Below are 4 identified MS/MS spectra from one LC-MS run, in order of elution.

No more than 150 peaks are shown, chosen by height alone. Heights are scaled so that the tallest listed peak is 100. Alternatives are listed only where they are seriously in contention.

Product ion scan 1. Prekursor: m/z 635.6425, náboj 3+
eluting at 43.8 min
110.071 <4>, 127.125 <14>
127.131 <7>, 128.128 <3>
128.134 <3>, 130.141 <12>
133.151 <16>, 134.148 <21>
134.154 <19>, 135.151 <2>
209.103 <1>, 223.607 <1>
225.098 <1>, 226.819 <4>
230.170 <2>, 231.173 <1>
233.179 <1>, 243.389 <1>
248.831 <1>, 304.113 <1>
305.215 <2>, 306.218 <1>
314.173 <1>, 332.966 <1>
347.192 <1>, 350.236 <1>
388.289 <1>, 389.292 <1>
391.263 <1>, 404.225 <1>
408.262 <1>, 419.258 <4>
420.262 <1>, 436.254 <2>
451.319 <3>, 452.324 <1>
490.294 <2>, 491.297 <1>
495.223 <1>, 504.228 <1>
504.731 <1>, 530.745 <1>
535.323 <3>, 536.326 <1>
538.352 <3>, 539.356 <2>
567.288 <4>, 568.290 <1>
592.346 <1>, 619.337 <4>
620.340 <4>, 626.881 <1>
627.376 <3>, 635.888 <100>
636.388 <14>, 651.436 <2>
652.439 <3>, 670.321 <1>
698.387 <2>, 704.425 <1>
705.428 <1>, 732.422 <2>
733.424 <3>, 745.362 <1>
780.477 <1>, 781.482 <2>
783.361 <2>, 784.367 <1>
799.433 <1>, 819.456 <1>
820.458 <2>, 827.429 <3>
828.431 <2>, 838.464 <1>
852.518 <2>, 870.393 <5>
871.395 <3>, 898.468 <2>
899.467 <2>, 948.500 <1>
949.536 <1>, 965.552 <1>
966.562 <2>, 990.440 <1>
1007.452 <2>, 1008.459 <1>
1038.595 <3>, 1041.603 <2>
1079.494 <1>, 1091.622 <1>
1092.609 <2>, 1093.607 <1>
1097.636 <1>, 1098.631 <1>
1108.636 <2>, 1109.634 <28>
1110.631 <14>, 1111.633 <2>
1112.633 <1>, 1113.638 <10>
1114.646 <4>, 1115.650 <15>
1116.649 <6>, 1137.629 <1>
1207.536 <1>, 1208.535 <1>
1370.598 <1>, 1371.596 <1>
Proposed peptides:
#1 (+304.21)-MVYEAHSTDYQTR [confident]
PTMs: a TMTpro tag on the N-terminus
Calculated monoisotopic mass: 1903.9059 Da
Error: -0.1 ppm
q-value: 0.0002
Annotation: 404.225 (y3) | 567.288 (y4) | 783.361 (y6) | 870.393 (y7) | 1007.452 (y8) | 504.228 (y8^2+) | 1207.536 (y10) | 1370.598 (y11) | 436.254 (b1) | 535.323 (b2) | 698.387 (b3) | 827.429 (b4) | 898.468 (b5) | 495.223 (y8-H2O^2+) | 530.745 (y9-H2O^2+) | 408.262 (a1) | 799.433 (a4) | 304.113 (internal-STD) | 110.071 (H immonium) | 305.215 (tag ion) | 127.125 (reporter) | 127.131 (reporter) | 128.128 (reporter) | 128.134 (reporter) | 130.141 (reporter) | 133.151 (reporter) | 134.148 (reporter) | 134.154 (reporter) | 135.151 (reporter) | 306.218 (tag ion iso1) | 504.731 (y8^2+ iso1) | 536.326 (b2 iso1) | 568.290 (y4 iso1) | 784.367 (y6 iso1) | 828.431 (b4 iso1) | 871.395 (y7 iso1) | 899.467 (b5 iso1) | 1008.459 (y8 iso1) | 1208.535 (y10 iso1) | 1371.596 (y11 iso1)

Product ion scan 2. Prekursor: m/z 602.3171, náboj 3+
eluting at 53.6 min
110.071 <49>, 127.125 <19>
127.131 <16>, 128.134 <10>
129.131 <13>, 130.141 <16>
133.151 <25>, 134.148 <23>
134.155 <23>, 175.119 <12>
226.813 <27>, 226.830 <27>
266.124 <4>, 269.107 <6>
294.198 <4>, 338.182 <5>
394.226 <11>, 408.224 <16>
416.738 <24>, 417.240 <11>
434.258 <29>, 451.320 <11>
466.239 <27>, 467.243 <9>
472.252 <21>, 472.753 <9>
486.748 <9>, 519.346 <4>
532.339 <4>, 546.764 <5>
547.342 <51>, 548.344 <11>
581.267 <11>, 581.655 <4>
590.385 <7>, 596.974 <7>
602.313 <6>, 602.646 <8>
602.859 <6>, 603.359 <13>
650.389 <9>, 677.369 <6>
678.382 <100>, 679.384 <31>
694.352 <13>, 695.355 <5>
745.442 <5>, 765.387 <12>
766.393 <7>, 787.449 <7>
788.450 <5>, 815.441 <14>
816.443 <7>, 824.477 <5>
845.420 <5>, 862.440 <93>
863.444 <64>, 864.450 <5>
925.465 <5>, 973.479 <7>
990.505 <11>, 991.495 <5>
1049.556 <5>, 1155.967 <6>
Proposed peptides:
#1 (+304.21)-EIMHQPALDQYR [confident]
PTMs: a TMTpro tag on the N-terminus
Calculated monoisotopic mass: 1803.9262 Da
Error: +1.8 ppm
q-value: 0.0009
Annotation: 175.119 (y1) | 338.182 (y2) | 466.239 (y3) | 581.267 (y4) | 694.352 (y5) | 765.387 (y6) | 862.440 (y7) | 990.505 (y8) | 434.258 (b1) | 547.342 (b2) | 678.382 (b3) | 815.441 (b4) | 408.224 (b4^2+) | 472.252 (b5^2+) | 845.420 (y7-NH3) | 973.479 (y8-NH3) | 486.748 (y8-H2O^2+) | 519.346 (a2) | 650.389 (a3) | 787.449 (a4) | 602.313 (prec^3+) | 266.124 (internal-HQ) | 269.107 (internal-MH) | 110.071 (H immonium) | 127.125 (reporter) | 127.131 (reporter) | 128.134 (reporter) | 129.131 (reporter) | 130.141 (reporter) | 133.151 (reporter) | 134.148 (reporter) | 134.155 (reporter) | 467.243 (y3 iso1) | 472.753 (b5^2+ iso1) | 548.344 (b2 iso1) | 602.646 (prec^3+ iso1) | 679.384 (b3 iso1) | 695.355 (y5 iso1) | 766.393 (y6 iso1) | 788.450 (a4 iso1) | 816.443 (b4 iso1) | 863.444 (y7 iso1) | 864.450 (y7 iso2)

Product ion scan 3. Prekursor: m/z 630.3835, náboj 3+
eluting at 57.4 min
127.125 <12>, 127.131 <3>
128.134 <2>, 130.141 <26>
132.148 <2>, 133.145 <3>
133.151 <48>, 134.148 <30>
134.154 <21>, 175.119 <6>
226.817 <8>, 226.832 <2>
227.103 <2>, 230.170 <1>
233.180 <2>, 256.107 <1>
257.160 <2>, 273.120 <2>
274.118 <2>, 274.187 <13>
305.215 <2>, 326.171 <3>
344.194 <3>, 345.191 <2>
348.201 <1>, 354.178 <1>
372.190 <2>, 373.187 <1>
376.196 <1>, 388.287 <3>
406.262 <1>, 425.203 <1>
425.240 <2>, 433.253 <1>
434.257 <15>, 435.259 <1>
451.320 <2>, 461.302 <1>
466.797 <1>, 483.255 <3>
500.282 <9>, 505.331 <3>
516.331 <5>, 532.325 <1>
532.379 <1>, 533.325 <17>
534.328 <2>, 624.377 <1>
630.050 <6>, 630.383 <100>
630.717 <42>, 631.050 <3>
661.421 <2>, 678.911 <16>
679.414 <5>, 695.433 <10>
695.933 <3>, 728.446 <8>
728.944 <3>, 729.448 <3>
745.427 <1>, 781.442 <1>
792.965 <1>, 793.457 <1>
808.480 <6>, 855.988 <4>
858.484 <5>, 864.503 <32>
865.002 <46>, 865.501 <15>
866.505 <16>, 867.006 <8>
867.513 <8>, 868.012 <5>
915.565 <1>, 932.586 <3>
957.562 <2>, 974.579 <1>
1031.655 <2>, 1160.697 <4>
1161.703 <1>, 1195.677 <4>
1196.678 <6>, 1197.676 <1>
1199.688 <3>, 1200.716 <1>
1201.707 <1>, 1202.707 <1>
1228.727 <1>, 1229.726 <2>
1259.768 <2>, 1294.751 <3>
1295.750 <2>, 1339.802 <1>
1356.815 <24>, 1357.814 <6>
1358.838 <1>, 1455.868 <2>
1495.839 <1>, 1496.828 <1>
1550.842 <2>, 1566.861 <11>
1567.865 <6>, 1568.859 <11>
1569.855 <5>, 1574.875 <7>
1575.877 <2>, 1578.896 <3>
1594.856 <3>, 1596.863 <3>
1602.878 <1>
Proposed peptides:
#1 (+304.21)-EVPVEVK(+304.21)PEVR [confident]
PTMs: a TMTpro tag on the N-terminus and a TMTpro tag on K7
Calculated monoisotopic mass: 1888.1279 Da
Error: +0.4 ppm
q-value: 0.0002
Annotation: 175.119 (y1) | 274.187 (y2) | 500.282 (y4) | 932.586 (y5) | 466.797 (y5^2+) | 1031.655 (y6) | 516.331 (y6^2+) | 1160.697 (y7) | 1259.768 (y8) | 1356.815 (y9) | 678.911 (y9^2+) | 728.446 (y10^2+) | 434.257 (b1) | 533.325 (b2) | 858.484 (b5) | 957.562 (b6) | 695.433 (b7^2+) | 808.480 (b9^2+) | 257.160 (y2-NH3) | 483.255 (y4-NH3) | 915.565 (y5-NH3) | 406.262 (a1) | 505.331 (a2) | 624.377 (prec-H2O^3+) | 630.383 (prec^3+) | 227.103 (internal-PE) | 326.171 (internal-PVE) | 425.240 (internal-VPVE) | 532.379 (internal-VK(+304.21)) | 661.421 (internal-EVK(+304.21)) | 305.215 (tag ion) | 127.125 (reporter) | 127.131 (reporter) | 128.134 (reporter) | 130.141 (reporter) | 132.148 (reporter) | 133.145 (reporter) | 133.151 (reporter) | 134.148 (reporter) | 134.154 (reporter) | 435.259 (b1 iso1) | 534.328 (b2 iso1) | 630.717 (prec^3+ iso1) | 631.050 (prec^3+ iso2) | 679.414 (y9^2+ iso1) | 695.933 (b7^2+ iso1) | 728.944 (y10^2+ iso1) | 729.448 (y10^2+ iso2) | 1161.703 (y7 iso1) | 1357.814 (y9 iso1)

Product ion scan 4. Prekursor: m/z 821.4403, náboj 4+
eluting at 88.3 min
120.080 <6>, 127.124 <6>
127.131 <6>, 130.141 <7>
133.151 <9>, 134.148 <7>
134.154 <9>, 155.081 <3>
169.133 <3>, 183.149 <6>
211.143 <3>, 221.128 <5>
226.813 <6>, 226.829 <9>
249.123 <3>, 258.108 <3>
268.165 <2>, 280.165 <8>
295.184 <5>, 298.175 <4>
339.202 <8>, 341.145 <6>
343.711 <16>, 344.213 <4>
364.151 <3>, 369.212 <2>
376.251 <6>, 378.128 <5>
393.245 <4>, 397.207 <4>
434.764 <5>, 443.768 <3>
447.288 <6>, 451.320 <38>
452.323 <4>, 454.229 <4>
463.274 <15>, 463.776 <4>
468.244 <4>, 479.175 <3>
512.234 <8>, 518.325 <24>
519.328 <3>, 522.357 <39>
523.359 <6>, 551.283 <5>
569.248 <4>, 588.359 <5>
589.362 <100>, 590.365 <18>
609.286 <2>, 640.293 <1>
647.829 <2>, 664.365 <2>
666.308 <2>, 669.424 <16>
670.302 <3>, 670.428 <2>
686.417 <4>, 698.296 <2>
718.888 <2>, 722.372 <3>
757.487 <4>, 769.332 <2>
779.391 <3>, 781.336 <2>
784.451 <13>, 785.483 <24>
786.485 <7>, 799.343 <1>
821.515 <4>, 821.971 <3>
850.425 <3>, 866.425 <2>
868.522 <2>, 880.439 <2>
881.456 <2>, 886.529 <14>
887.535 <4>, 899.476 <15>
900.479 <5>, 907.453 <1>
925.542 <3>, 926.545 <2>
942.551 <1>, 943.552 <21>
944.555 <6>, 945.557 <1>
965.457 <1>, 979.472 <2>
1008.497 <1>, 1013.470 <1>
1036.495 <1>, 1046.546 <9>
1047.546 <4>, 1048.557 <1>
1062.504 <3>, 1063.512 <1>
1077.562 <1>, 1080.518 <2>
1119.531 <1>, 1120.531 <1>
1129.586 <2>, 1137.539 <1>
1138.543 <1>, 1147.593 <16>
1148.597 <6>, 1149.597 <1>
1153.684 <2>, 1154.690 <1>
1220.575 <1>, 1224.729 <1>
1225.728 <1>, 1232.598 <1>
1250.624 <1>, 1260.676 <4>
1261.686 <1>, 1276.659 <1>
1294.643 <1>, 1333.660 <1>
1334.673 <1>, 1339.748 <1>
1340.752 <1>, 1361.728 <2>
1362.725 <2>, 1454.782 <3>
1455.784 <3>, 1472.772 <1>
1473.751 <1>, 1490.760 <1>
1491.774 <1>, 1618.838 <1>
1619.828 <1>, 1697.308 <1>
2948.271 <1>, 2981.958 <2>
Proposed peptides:
#1 (+304.21)-AAAAPVTGPLADDPIQETITFDDFAK(+304.21) [confident]
PTMs: a TMTpro tag on the N-terminus and a TMTpro tag on K26
Calculated monoisotopic mass: 3281.7317 Da
Error: +0.1 ppm
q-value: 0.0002
Annotation: 451.320 (y1) | 522.357 (y2) | 669.424 (y3) | 784.451 (y4) | 899.476 (y5) | 1046.546 (y6) | 1147.593 (y7) | 1260.676 (y8) | 1361.728 (y9) | 1490.760 (y10) | 1618.838 (y11) | 376.251 (b1) | 447.288 (b2) | 518.325 (b3) | 589.362 (b4) | 686.417 (b5) | 785.483 (b6) | 886.529 (b7) | 943.552 (b8) | 1153.684 (b10) | 1224.729 (b11) | 1339.748 (b12) | 1454.782 (b13) | 1129.586 (y7-H2O) | 1473.751 (y10-NH3) | 868.522 (b7-H2O) | 925.542 (b8-H2O) | 757.487 (a6) | 155.081 (internal-GP) | 183.149 (internal-PL-CO) | 211.143 (internal-PL) | 221.128 (internal-TF-CO) | 249.123 (internal-TF) | 258.108 (internal-QE) | 268.165 (internal-APV) | 280.165 (internal-PVT-H2O) | 298.175 (internal-PVT) | 339.202 (internal-PIQ) | 364.151 (internal-TFD) | 369.212 (internal-APVT) | 378.128 (internal-FDD) | 397.207 (internal-PLAD) | 454.229 (internal-DPIQ) | 468.244 (internal-PIQE) | 479.175 (internal-TFDD) | 512.234 (internal-PLADD) | 609.286 (internal-PLADDP) | 120.080 (F immonium) | 127.124 (reporter) | 127.131 (reporter) | 130.141 (reporter) | 133.151 (reporter) | 134.148 (reporter) | 134.154 (reporter) | 452.323 (y1 iso1) | 519.328 (b3 iso1) | 523.359 (y2 iso1) | 590.365 (b4 iso1) | 670.428 (y3 iso1) | 786.485 (b6 iso1) | 887.535 (b7 iso1) | 900.479 (y5 iso1) | 926.545 (b8-H2O iso1) | 944.555 (b8 iso1) | 945.557 (b8 iso2) | 1047.546 (y6 iso1) | 1048.557 (y6 iso2) | 1148.597 (y7 iso1) | 1149.597 (y7 iso2) | 1154.690 (b10 iso1) | 1225.728 (b11 iso1) | 1261.686 (y8 iso1) | 1340.752 (b12 iso1) | 1362.725 (y9 iso1) | 1455.784 (b13 iso1) | 1491.774 (y10 iso1) | 1619.828 (y11 iso1)

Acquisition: Proteins were subjected to digestion with trypsin. Tandem mass spectra were obtained on Orbitrap Fusion Lumos.